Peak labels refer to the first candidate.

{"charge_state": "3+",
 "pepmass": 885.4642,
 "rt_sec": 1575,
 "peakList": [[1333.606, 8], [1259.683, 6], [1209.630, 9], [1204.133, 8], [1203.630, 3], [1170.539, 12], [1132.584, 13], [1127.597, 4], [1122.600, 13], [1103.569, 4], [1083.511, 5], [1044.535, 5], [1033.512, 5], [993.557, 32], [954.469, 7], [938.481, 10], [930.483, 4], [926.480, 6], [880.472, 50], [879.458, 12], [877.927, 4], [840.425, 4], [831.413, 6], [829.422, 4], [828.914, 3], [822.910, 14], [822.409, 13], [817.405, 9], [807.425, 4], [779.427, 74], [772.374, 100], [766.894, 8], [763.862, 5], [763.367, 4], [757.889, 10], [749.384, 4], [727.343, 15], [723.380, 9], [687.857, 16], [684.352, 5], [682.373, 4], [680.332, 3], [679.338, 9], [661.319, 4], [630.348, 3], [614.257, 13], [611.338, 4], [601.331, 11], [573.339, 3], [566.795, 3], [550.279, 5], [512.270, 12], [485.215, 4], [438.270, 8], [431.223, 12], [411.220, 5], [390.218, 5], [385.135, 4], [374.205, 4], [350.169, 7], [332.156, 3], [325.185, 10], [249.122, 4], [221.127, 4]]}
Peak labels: no ion series assigned
Hits: no reliable match

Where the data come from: Organism: Homo sapiens. Cleaved with trypsin. Analysis was carried out on Bruker Daltonics timsTOF series.